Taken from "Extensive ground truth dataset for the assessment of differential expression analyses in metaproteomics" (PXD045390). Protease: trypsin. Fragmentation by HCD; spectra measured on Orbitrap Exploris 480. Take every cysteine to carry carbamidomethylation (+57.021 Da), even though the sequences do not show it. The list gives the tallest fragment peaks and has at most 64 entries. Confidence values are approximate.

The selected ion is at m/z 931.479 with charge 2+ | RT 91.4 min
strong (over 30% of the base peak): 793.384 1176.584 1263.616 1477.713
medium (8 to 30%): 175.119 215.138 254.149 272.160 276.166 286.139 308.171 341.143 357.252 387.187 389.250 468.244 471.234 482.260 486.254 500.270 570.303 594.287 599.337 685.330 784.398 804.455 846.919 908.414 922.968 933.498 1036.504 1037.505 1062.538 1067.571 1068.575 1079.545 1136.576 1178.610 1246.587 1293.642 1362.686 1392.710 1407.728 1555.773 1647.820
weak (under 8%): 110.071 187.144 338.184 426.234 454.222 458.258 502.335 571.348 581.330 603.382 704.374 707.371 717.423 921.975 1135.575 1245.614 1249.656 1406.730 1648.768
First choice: LTGLDVSNEESNTILTR (high)
Modifications: none | Formula: C77H132N22O31 | Matched intensity: 55% | Cleavages seen: 15 of 16 | Observed mass: 1860.943 Da | Stretches of unproven order: L1-T2
Assignments: 175.119 = y1, 276.166 = y2, 389.250 = y3, 502.335 = y4, 603.382 = y5, 717.423 = y6, 804.455 = y7, 933.498 = y8, 1062.538 = y9, 1176.584 = y10, 1263.616 = y11, 1362.686 = y12, 1477.713 = y13, 1647.820 = y15, 215.138 = b2, 272.160 = b3, 500.270 = b5, 599.337 = b6, 1245.614 = y11-H2O, 1246.587 = y11-NH3, 254.149 = b3-H2O, 482.260 = b5-H2O, 581.330 = b6-H2O, 187.144 = a2, 571.348 = a6, 922.968 = parent-NH3^2, 286.139 = GLD internal, 387.187 = TGLD internal